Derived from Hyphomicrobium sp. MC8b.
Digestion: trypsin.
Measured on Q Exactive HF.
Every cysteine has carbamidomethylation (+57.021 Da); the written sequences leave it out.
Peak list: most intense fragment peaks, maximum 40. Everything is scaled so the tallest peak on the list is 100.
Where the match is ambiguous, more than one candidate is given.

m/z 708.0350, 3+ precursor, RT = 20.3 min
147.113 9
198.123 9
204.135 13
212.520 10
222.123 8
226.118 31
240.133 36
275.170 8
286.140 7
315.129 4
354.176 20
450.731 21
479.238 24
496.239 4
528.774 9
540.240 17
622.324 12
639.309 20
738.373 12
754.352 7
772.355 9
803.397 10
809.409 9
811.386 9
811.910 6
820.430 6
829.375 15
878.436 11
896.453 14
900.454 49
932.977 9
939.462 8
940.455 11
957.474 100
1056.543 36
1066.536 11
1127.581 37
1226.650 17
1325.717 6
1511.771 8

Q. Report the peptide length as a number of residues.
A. Its length is 21 residues.

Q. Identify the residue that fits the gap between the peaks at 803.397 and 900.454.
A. Gap: 97.057 | Match: proline (P) | Residue mass: 97.053

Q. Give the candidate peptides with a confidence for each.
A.
  EKPQQGEVVAVGPGARDEAGK (0.99)

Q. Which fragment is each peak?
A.
- y1, 147.11
- int. PQ-CO, 198.12
- y2, 204.14
- int. PQ, 226.12
- b2-H2O, 240.13
- y3, 275.17
- int. GEV, 286.14
- int. QGE, 315.13
- int. PQQ, 354.18
- y9^2, 450.73
- y10^2, 479.24
- y11^2, 528.77
- int. PQQGE, 540.24
- y19^3, 622.32
- int. PQQGEV, 639.31
- y8, 803.40
- y17-NH3^2, 811.91
- y17^2, 820.43
- b8-H2O, 878.44
- b8, 896.45
- y9, 900.45
- y19^2, 932.98
- y10-H2O, 939.46
- y10-NH3, 940.46
- y10, 957.47
- y11, 1056.54
- y12, 1127.58
- y13, 1226.65
- y14, 1325.72
- y16, 1511.77